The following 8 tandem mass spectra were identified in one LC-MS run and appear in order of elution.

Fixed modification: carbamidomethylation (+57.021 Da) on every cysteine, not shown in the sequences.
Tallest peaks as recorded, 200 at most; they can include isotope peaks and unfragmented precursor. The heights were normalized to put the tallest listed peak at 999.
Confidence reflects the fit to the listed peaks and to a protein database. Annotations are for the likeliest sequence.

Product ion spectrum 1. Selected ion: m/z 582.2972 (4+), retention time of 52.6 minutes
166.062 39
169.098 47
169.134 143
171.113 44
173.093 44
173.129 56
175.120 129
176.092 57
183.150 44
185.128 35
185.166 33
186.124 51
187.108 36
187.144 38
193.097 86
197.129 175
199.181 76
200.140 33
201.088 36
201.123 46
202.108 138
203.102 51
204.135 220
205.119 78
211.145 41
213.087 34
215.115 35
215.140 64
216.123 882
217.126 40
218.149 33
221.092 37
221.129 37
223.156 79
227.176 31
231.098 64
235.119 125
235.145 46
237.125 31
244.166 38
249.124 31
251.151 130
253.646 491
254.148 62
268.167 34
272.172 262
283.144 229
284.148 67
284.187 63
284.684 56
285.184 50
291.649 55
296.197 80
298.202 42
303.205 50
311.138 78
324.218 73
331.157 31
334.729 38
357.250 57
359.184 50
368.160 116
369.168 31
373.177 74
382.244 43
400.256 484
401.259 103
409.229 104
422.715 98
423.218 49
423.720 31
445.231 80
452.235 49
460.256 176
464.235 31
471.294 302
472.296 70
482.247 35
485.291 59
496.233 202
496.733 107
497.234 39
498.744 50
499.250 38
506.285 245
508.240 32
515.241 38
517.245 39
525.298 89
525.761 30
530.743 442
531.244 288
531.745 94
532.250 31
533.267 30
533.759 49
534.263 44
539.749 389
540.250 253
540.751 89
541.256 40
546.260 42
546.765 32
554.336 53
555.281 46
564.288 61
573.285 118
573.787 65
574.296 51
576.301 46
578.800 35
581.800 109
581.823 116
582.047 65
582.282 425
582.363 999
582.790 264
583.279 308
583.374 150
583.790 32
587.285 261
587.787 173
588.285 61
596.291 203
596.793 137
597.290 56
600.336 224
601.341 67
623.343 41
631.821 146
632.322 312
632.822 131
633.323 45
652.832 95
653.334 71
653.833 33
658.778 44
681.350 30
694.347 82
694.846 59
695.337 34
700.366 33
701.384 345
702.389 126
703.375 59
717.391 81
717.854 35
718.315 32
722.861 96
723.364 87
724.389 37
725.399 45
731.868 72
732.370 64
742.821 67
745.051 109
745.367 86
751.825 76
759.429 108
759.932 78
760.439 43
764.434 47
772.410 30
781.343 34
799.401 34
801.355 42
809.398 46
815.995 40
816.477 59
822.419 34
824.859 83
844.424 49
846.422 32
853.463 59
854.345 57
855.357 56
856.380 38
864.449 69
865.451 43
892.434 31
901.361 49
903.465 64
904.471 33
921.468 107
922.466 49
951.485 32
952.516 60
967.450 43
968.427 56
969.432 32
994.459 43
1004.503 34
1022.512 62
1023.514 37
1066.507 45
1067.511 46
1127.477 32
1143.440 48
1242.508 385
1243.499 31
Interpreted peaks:
204.14  y2 +GK
303.21  y3 +V
400.26  y4 +P
471.29  y5 +A
600.34  y6 +E
701.38  y7 +T
864.45  y8 +Y
921.47  y9 +G
1022.51  y10 +T
251.15  b2 +HL
445.23  b4 +GH
291.65  b5 2+ +H
373.18  b6 2+ +Y
249.12  b6 3+
844.42  b7 +V
422.72  b7 2+
496.23  b8 2+ +M(ox)
331.16  b8 3+
539.75  b9 2+ +S
596.29  b10 2+ +L
652.83  b11 2+ +L
731.87  b13 2+ +TG
186.12  y2-H2O
187.11  y2-NH3
382.24  y4-H2O
903.47  y9-H2O
452.24  y9-H2O 2+
1004.50  y10-H2O
530.74  b9-H2O 2+
587.29  b10-H2O 2+
694.35  b12-H2O 2+
722.86  b13-H2O 2+
223.16  a2
254.15  PVG internal
268.17  APV internal
401.26  y4 isotope
423.22  b7 2+ isotope
423.72  b7 2+ 2nd isotope
472.30  y5 isotope
496.73  b8 2+ isotope
497.23  b8 2+ 2nd isotope
531.24  b9-H2O 2+ isotope
531.75  b9-H2O 2+ 2nd isotope
532.25  b9-H2O 2+ 3rd isotope
540.25  b9 2+ isotope
540.75  b9 2+ 2nd isotope
541.26  b9 2+ 3rd isotope
587.79  b10-H2O 2+ isotope
588.29  b10-H2O 2+ 2nd isotope
596.79  b10 2+ isotope
597.29  b10 2+ 2nd isotope
601.34  y6 isotope
653.33  b11 2+ isotope
653.83  b11 2+ 2nd isotope
694.85  b12-H2O 2+ isotope
702.39  y7 isotope
723.36  b13-H2O 2+ isotope
732.37  b13 2+ isotope
865.45  y8 isotope
904.47  y9-H2O isotope
922.47  y9 isotope
1023.51  y10 isotope
Proposed peptides:
- HLGHHYVM(ox)SLLTGYTEAPVGK, high

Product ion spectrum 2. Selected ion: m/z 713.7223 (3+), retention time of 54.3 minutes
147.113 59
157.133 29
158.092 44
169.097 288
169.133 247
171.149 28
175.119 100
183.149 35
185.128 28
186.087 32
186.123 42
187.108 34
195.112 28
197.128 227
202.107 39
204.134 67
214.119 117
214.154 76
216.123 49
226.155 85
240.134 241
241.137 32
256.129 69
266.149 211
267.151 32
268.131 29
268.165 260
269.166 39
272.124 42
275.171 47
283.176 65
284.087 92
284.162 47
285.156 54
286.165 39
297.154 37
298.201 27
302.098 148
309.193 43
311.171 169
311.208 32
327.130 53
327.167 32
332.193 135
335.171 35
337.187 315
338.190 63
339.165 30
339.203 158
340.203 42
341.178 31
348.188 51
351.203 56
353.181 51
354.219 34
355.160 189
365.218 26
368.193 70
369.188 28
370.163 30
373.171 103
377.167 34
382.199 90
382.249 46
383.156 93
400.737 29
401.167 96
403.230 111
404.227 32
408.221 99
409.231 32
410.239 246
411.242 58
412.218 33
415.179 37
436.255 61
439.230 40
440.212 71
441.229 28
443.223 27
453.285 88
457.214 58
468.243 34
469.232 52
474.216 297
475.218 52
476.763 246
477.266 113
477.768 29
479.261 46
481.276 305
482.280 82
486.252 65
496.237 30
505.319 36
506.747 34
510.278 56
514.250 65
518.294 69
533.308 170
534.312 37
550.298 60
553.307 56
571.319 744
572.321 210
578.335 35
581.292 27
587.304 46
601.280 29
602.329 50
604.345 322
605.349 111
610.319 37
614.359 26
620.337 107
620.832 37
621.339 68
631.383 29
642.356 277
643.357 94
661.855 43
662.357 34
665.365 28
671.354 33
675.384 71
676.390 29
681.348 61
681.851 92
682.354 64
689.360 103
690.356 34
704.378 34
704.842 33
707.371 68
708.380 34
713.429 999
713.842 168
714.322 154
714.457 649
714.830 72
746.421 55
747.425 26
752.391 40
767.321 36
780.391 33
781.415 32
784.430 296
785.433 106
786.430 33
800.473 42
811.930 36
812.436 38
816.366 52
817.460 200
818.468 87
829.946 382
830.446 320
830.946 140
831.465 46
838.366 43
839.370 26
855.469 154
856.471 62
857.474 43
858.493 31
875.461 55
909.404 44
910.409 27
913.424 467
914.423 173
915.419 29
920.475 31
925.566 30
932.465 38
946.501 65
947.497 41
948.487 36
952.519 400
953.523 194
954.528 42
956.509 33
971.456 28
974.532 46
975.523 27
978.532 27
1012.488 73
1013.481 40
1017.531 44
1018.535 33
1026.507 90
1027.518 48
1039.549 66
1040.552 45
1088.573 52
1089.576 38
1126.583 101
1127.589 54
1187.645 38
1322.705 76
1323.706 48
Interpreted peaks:
147.11  y1 +K
204.13  y2 +G
275.17  y3 +A
332.19  y4 +G
403.23  y5 +A
571.32  y7 +PA
286.17  y7 2+
642.36  y8 +A
784.43  y10 +AA
855.47  y11 +A
952.52  y12 +P
476.76  y12 2+
1039.55  y13 +S
1126.58  y14 +S
1322.71  y16 +PV
661.86  y16 2+
781.42  y19 2+ +PAA
829.95  y20 2+ +P
214.12  b3 +AAA
311.17  b4 +P
410.24  b5 +V
481.28  b6 +A
578.34  b7 +P
675.38  b8 +P
746.42  b9 +A
817.46  b10 +A
1187.65  b14
187.11  y2-NH3
186.12  a3
283.18  a4
453.29  a6
186.09  GAG internal
240.13  AAP internal
256.13  SPA internal
266.15  APP internal
268.17  APV internal
272.12  SSP internal
284.16  PVS internal
285.16  AAAA internal
297.15  PAAG internal
327.17  SPAA internal
337.19  APPA internal
339.20  AAPV internal
365.22  PVAP internal
368.19  PAAGA internal
436.26  PAAPV internal
468.24  PVSSP internal
479.26  PAAAAP internal
533.31  PVAPPA internal
241.14  AAP internal isotope
267.15  APP internal isotope
269.17  APV internal isotope
338.19  APPA internal isotope
411.24  b5 isotope
477.27  y12 2+ isotope
477.77  y12 2+ 2nd isotope
482.28  b6 isotope
534.31  PVAPPA internal isotope
572.32  y7 isotope
643.36  y8 isotope
662.36  y16 2+ isotope
676.39  b8 isotope
747.43  b9 isotope
785.43  y10 isotope
786.43  y10 2nd isotope
818.47  b10 isotope
830.45  y20 2+ isotope
830.95  y20 2+ 2nd isotope
856.47  y11 isotope
857.47  y11 2nd isotope
953.52  y12 isotope
954.53  y12 2nd isotope
1040.55  y13 isotope
1127.59  y14 isotope
1323.71  y16 isotope
Proposed peptides:
- AAAPVAPPAAPVSSPAAAAPAAGAGK, high

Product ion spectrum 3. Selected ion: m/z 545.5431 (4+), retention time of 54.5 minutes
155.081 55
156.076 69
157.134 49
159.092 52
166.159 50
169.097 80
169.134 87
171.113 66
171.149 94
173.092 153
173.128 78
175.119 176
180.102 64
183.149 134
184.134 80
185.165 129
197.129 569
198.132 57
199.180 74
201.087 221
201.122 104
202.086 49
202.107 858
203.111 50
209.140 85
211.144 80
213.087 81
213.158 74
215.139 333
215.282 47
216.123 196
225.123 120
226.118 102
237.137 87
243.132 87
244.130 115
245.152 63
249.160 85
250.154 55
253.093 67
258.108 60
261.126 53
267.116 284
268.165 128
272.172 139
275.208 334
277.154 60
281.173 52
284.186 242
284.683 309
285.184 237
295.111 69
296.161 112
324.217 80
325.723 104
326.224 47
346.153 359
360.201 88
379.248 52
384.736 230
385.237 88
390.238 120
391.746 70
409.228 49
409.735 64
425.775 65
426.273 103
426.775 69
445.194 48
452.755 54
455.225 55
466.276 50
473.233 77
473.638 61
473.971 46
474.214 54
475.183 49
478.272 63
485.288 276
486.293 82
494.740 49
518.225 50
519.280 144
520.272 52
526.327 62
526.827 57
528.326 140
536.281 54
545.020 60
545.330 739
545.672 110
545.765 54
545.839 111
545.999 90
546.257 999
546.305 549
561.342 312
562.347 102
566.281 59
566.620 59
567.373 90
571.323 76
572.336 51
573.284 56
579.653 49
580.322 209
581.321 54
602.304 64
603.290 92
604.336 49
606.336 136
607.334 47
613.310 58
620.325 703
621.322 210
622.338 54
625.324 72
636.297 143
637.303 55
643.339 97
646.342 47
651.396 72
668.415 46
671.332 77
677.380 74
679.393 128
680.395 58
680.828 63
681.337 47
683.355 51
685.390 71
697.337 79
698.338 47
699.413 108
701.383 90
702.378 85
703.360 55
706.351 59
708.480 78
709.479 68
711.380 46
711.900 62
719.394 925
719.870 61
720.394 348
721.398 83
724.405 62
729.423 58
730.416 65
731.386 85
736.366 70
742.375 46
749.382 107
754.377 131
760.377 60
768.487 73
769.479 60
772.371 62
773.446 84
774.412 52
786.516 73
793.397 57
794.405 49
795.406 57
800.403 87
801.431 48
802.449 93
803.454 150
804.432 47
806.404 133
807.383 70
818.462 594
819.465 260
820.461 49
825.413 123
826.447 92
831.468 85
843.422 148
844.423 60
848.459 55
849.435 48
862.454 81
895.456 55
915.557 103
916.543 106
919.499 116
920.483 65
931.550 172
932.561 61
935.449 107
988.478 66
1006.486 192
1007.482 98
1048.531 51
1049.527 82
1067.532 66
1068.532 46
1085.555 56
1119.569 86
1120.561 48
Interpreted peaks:
275.21  y2 +KK
390.24  y3 +D
519.28  y4 +E
620.33  y5 +T
719.39  y6 +V
360.20  y6 2+
818.46  y7 +V
409.74  y7 2+
931.55  y8 +L
466.28  y8 2+
719.87  y13 2+
579.65  y16 3+ +GIK
646.34  y18 3+ +AE
243.13  b2 +EL
1085.56  b11
895.46  b17 2+
701.38  y6-H2O
801.43  y7-NH3
831.47  y15-H2O 2+
225.12  b2-H2O
296.16  b3-H2O
1067.53  b11-H2O
215.14  a2
258.11  AEG internal
445.19  VTED internal
720.39  y6 isotope
721.40  y6 2nd isotope
819.47  y7 isotope
932.56  y8 isotope
1068.53  b11-H2O isotope
Proposed peptides:
- ELAEGIKGDATYLVVTEDKK, fairly high

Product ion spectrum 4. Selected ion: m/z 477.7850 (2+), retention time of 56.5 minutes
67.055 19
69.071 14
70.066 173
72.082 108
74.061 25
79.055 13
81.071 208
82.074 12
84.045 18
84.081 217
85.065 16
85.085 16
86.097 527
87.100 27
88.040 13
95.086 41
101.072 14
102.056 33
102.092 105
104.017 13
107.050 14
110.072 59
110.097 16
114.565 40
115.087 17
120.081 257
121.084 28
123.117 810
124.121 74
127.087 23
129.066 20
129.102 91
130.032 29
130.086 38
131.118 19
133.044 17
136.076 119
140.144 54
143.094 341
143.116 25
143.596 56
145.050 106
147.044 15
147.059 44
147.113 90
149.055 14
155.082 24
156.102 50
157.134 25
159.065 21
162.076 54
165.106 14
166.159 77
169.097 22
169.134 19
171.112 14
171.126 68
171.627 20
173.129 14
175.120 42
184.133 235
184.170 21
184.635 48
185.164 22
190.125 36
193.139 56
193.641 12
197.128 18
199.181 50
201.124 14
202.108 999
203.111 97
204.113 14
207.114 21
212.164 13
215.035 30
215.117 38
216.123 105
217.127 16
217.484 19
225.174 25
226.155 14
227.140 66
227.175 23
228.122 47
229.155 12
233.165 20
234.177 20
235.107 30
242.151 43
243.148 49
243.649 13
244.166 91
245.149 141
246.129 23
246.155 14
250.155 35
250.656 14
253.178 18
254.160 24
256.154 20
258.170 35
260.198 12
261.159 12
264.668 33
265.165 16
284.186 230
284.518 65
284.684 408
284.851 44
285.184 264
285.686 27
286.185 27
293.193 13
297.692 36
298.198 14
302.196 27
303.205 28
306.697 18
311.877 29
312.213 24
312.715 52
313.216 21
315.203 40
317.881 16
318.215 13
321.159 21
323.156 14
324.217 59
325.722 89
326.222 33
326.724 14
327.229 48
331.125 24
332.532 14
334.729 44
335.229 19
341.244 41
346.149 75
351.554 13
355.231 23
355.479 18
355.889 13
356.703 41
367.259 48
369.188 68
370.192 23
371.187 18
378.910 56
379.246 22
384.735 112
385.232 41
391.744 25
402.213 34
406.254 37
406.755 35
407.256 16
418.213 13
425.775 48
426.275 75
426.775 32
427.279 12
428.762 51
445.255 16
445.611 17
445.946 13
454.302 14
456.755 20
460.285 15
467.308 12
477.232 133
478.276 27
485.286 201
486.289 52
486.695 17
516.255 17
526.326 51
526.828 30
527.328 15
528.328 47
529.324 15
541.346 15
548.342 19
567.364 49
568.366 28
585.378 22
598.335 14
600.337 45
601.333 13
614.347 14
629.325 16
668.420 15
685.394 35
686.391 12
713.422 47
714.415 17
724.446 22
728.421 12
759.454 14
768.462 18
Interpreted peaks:
147.11  y1 +K
244.17  y2 +P
315.20  y3 +A
600.34  y6 +DAV
713.42  y7 +L
129.07  b2 +AG
242.15  b3 +I
355.23  b4 +L
129.10  y1-H2O
130.09  y1-NH3
226.16  y2-H2O
227.14  y2-NH3
101.07  a2
70.07  imm(P)
72.08  imm(V)
84.08  imm(K-NH3)
86.10  imm(L/I)
88.04  imm(D)
85.09  imm(K-NH3) isotope
87.10  imm(L/I) isotope
Proposed peptides:
- AGILDAVAPK, fairly high

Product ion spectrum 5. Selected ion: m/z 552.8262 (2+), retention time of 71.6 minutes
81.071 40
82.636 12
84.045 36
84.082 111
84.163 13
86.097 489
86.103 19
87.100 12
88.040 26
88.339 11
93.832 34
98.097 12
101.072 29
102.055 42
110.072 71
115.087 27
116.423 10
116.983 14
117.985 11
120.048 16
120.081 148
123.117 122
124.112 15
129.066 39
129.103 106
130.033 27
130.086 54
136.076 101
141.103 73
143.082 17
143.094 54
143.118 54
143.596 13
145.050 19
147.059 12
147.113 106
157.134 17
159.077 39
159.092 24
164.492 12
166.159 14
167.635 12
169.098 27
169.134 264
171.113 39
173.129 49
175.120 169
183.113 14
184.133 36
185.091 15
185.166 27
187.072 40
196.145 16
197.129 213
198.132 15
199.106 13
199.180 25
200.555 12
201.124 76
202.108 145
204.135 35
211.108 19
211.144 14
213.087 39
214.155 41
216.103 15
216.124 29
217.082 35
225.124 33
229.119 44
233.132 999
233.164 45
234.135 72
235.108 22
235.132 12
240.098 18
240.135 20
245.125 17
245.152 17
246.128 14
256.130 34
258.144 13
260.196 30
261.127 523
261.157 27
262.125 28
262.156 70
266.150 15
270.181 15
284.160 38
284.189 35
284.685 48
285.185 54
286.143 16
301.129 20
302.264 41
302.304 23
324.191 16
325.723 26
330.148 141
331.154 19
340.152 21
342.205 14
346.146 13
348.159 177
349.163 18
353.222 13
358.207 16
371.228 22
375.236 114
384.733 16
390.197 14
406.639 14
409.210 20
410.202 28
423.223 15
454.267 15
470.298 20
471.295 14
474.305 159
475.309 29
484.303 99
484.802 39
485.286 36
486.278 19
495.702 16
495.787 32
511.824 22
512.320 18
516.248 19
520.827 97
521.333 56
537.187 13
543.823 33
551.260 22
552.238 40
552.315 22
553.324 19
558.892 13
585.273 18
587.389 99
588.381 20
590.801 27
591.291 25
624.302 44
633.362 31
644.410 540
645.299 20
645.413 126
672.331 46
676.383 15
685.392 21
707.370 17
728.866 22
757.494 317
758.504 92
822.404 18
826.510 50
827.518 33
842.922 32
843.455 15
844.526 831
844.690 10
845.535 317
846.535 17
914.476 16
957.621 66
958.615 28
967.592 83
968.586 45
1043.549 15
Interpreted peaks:
175.12  y1 +R
375.24  y3 +LS
474.31  y4 +V
587.39  y5 +L
644.41  y6 +G
757.49  y7 +L
844.53  y8 +S
261.13  b2 +M(ox)L
348.16  b3 +S
245.13  y2-NH3
358.21  y3-NH3
826.51  y8-H2O
197.13  b2-CH4SO
284.16  b3-CH4SO
330.15  b3-H2O
454.27  b5-CH4SO
120.05  a1
233.13  a2
520.83  precursor-CH4SO 2+
543.82  precursor-H2O 2+
143.12  LG-CO internal
171.11  LG internal
173.13  LS-CO internal
183.11  LS-H2O internal
201.12  LS internal
240.14  SLG-H2O internal
258.14  SLG internal
270.18  GLV internal
371.23  LSLG internal
86.10  imm(L/I)
87.10  imm(L/I) isotope
198.13  b2-CH4SO isotope
234.14  a2 isotope
331.15  b3-H2O isotope
349.16  b3 isotope
475.31  y4 isotope
521.33  precursor-CH4SO 2+ isotope
645.41  y6 isotope
758.50  y7 isotope
827.52  y8-H2O isotope
845.54  y8 isotope
846.54  y8 2nd isotope
Proposed peptides:
- M(ox)LSLGLVLSR, high

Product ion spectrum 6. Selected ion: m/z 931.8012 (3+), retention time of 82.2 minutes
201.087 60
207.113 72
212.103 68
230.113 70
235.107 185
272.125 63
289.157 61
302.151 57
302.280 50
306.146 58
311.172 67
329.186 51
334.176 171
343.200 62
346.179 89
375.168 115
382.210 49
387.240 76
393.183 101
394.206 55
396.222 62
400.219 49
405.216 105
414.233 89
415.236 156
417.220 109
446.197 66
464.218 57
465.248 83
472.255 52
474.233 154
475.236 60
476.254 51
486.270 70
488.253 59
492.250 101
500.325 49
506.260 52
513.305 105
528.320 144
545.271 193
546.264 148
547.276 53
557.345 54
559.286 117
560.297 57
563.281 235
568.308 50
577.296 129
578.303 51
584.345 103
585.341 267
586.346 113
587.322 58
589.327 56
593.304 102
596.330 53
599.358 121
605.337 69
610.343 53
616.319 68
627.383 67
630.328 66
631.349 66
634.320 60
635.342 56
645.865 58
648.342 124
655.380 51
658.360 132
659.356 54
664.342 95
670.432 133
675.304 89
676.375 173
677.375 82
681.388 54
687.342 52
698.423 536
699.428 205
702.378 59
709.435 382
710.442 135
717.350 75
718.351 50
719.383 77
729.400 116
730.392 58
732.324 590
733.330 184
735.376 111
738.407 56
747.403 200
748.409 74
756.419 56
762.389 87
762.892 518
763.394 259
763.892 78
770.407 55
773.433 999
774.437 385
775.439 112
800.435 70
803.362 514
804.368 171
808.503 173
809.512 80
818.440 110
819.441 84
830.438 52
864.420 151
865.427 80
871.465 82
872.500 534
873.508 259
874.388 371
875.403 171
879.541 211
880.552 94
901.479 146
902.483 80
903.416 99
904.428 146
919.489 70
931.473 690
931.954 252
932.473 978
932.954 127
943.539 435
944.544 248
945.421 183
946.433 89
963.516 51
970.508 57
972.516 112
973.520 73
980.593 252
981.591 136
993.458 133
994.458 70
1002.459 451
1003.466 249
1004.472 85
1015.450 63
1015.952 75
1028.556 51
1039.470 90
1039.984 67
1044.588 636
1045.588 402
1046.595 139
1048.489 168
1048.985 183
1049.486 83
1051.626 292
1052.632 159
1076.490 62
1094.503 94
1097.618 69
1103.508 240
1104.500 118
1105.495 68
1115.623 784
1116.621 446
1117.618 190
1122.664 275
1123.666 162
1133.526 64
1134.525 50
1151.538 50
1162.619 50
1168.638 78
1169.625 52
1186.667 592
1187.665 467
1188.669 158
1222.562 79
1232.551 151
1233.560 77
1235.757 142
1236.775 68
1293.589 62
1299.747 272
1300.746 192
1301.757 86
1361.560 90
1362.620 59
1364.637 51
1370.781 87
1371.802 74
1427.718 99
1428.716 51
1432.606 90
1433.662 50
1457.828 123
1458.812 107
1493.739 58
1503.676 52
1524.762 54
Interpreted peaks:
289.16  y3 +GGR
346.18  y4 +G
417.22  y5 +A
546.26  y6 +E
675.30  y7 +E
732.32  y8 +G
803.36  y9 +A
874.39  y10 +A
945.42  y11 +A
1002.46  y12 +G
1103.51  y13 +T
1232.55  y14 +E
1432.61  y16 +AE
1503.68  y17 +A
1048.49  y25 2+
415.24  b4
472.26  b5 +G
585.34  b6 +L
698.42  b7 +L
393.18  y9-H2O 2+
464.22  y11-H2O 2+
1039.47  y25-H2O 2+
1039.98  y25-NH3 2+
387.24  a4
557.35  a6
670.43  a7
212.10  TGA-H2O internal
230.11  TGA internal
272.13  AAE internal
302.15  PFG internal
311.17  PAAA internal
394.21  PGPAA internal
465.25  PGPAAA internal
528.32  PFGLL internal
586.35  b6 isotope
699.43  b7 isotope
733.33  y8 isotope
804.37  y9 isotope
1003.47  y12 isotope
1004.47  y12 2nd isotope
1048.99  y25 2+ isotope
1049.49  y25 2+ 2nd isotope
1233.56  y14 isotope
Proposed peptides:
- VAPFGLLPGPAAAGAAAEETGAAAGEEAGGGR, fairly high
Likely interfering peptide: YAVASALAATAVPALVM(ox)AR/2 at m/z 931.52, with b2 235.11, b3 334.18, b4 405.22, b6 563.28, y6 676.38, b8 747.40, y7 773.43, b9 818.44, y8 872.50, b10 919.49, y9 943.54, y10 1044.59, y11 1115.62, y12 1186.67, y13 1299.75, y14 1370.78

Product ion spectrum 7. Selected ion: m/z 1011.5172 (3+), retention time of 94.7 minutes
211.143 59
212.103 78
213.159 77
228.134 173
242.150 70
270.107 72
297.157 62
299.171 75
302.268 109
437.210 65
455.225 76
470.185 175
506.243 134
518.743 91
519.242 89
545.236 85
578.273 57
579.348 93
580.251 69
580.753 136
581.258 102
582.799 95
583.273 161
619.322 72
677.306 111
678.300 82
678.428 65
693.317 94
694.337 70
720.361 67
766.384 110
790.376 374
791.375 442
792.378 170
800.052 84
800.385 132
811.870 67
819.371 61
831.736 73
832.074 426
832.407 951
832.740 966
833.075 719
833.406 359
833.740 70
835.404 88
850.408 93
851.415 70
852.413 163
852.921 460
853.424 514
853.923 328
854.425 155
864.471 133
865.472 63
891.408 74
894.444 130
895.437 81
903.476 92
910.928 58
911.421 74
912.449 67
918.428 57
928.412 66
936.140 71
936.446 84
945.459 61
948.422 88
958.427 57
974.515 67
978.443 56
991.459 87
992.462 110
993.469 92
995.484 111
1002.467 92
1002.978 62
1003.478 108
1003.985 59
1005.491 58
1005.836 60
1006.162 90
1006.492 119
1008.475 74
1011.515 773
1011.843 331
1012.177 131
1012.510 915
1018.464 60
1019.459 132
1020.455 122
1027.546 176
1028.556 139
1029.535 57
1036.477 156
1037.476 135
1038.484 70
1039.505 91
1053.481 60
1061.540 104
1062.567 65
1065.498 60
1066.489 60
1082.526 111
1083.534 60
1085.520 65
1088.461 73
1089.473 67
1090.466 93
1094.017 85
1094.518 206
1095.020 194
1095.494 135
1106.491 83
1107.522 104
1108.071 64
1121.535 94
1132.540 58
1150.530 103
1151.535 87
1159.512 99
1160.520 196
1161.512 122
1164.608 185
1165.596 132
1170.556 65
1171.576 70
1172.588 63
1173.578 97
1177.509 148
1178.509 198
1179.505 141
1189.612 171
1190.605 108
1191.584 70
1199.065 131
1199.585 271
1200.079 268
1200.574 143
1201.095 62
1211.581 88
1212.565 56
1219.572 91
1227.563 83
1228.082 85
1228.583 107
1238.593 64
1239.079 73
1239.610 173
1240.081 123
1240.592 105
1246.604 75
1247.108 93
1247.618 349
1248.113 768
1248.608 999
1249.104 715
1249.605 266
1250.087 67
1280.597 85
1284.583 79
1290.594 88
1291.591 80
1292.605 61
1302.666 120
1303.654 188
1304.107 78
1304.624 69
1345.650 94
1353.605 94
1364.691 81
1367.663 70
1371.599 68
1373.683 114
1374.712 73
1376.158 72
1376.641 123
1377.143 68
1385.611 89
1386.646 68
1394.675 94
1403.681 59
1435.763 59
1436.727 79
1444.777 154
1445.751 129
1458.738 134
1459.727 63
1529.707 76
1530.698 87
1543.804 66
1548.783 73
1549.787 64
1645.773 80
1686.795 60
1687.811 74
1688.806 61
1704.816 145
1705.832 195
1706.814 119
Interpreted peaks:
579.35  y5
864.47  y8 +AVD
1027.55  y9 +Y
1164.61  y10 +H
582.80  y10 2+
1364.69  y12 +SL
1435.76  y13 +A
1367.66  y24 2+
228.13  b2 +NI
299.17  b3 +A
819.37  b7
1284.58  b11
1371.60  b12 +S
1003.48  b18 2+
1394.68  y25-NH3 2+
1353.61  b12-H2O
677.31  b12-H2O 2+
790.38  b14-H2O 2+
1005.49  precursor-H2O 3+
1011.52  precursor 3+
865.47  y8 isotope
1003.99  b18 2+ isotope
1011.84  precursor 3+ isotope
1012.18  precursor 3+ 2nd isotope
1028.56  y9 isotope
Proposed peptides:
- NIANQFMHNDVSILASLHYAVDYLGVK, fairly high

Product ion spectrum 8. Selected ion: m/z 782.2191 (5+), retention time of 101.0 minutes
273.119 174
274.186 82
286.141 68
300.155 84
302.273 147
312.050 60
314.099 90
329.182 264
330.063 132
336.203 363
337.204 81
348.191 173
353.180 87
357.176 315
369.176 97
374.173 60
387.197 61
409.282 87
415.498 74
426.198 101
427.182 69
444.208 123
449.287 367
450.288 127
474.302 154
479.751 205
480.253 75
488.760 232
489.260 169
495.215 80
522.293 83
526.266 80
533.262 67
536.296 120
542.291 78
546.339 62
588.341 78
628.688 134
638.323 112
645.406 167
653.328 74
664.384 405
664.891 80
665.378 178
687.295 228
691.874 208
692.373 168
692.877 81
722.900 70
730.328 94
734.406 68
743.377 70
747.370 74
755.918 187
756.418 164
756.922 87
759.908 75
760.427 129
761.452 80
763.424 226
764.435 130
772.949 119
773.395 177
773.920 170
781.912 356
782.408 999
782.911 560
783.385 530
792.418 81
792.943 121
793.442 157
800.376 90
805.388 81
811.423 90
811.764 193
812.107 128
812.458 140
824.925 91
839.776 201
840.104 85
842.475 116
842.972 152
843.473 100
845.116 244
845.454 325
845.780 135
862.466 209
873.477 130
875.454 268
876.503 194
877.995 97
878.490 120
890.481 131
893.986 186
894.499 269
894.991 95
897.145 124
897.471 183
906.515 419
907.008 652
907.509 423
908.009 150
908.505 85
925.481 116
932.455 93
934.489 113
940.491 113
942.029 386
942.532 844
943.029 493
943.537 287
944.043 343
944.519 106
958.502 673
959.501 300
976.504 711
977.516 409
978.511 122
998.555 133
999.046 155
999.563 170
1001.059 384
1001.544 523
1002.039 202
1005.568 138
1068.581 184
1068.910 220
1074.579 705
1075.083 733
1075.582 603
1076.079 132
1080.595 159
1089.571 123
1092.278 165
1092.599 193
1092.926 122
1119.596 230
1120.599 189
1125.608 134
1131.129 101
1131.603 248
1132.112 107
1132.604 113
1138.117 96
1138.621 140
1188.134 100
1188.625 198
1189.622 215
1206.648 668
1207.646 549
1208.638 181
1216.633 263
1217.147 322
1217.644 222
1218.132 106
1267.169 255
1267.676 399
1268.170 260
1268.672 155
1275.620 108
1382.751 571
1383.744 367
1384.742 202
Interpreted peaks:
862.47  y7
1382.75  y11
691.87  y11 2+
755.92  y12 2+ +K
812.46  y13 2+ +L
893.99  y14 2+ +Y
1001.06  y16 2+ +DV
1074.58  y17 2+ +F
1131.13  y18 2+ +L
1188.13  y19 2+ +N
792.42  y19 3+
1216.63  y20 2+ +G
811.42  y20 3+
1267.17  y21 2+ +T
845.12  y21 3+
897.15  y23 3+ +GV
336.20  b3 +VHV
449.29  b4 +L
546.34  b5 +P
645.41  b6 +V
760.43  b7 +D
875.45  b8 +D
976.50  b9 +T
488.76  b9 2+
1089.57  b10 +I
638.32  b12 2+ +EG
958.50  b9-H2O
479.75  b9-H2O 2+
536.30  b10-H2O 2+
977.52  precursor 4+
273.12  TGN internal
300.16  IEG internal
427.18  PVDD internal
337.20  b3 isotope
450.29  b4 isotope
480.25  b9-H2O 2+ isotope
489.26  b9 2+ isotope
692.37  y11 2+ isotope
692.88  y11 2+ 2nd isotope
756.42  y12 2+ isotope
756.92  y12 2+ 2nd isotope
811.76  y20 3+ isotope
845.45  y21 3+ isotope
897.47  y23 3+ isotope
959.50  b9-H2O isotope
1075.08  y17 2+ isotope
1075.58  y17 2+ 2nd isotope
1076.08  y17 2+ 3rd isotope
1267.68  y21 2+ isotope
1268.17  y21 2+ 2nd isotope
1268.67  y21 2+ 3rd isotope
1383.74  y11 isotope
1384.74  y11 2nd isotope
Proposed peptides:
- VHVLPVDDTIEGVTGNLFDVYLKPYFLEAYRPVK, high

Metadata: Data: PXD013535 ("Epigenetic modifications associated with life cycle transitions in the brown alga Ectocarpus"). Source organism: Ectocarpus siliculosus. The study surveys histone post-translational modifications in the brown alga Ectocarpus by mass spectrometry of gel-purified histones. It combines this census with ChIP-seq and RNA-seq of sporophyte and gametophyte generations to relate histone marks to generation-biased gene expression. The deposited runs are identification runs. Conditions of this sample: strain: Ec32; material: histones from isolated nuclei; extract: acid-extracted histones, SDS-PAGE gel band, protease digest. Enzymatic digestion was performed using trypsin. Acquisition: HCD on Q Exactive HF-X.